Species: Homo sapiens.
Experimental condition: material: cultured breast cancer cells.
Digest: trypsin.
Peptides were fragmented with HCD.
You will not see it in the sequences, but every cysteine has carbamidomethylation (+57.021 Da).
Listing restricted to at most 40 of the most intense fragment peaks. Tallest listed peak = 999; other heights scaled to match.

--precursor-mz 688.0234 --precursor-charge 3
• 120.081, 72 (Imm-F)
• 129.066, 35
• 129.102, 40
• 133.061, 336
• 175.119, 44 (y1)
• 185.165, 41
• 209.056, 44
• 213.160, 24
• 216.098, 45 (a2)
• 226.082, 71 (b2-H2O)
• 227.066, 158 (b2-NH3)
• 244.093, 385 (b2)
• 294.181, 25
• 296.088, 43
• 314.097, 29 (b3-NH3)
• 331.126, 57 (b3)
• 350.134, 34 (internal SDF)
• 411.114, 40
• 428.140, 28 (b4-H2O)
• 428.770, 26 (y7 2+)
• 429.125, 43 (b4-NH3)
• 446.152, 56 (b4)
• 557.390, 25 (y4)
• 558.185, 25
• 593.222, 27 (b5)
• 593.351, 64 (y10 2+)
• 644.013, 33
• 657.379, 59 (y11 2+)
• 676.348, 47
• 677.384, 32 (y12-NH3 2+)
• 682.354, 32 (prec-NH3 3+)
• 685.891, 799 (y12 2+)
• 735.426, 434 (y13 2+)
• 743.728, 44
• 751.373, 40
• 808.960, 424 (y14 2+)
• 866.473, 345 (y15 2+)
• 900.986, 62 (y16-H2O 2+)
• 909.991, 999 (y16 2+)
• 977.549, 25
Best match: DQSDFVGQTVELGELRLR
Confidence: 0.99
Close rivals: none
Modified residues: none | Theoretical neutral mass: 2061.0491 Da | Precursor mass error: -0.3 ppm | Bonds covered: 10 of 17 | From protein: Cyclin-G-associated kinase (GAK, O14976) | Position in protein: 24-41 | Species: Homo sapiens | Precursor neutral mass: 2061.048 Da